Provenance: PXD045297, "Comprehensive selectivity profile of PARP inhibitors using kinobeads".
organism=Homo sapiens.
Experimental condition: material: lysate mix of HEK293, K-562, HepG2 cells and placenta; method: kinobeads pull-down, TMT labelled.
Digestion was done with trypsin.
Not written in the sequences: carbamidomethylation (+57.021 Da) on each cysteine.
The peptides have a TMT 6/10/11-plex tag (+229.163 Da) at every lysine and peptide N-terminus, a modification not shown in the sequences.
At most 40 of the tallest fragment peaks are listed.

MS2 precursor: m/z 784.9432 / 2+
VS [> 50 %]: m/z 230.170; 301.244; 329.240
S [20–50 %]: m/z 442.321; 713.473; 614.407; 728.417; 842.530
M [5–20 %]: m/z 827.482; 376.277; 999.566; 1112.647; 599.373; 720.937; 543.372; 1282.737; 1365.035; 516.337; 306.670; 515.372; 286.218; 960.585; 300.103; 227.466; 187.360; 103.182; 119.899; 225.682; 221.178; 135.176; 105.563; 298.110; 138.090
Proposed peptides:
1. VLTAVEM(+15.99)GM(+15.99)K [0.99]
Modified residues: oxidation on M7 and oxidation on M9 | Formula: C62[13C]8H123N13[15N]2O20S2 | Calculated monoisotopic mass: 1567.8719 Da | Mass error: -0.1 ppm | Intensity explained: 65% | Bond coverage: 7 of 9 | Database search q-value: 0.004 | Precursor neutral mass: 1567.872 Da | Order not fixed by the main ion series: M7-M9
Annotated peaks:
ion	m/z
tag ion	230.17
a1	301.24
b1	329.24
b2	442.32
b5	713.47
b4	614.41
b6	842.53
y1	376.28
b3	543.37
y3-CH4SO	516.34
a3	515.37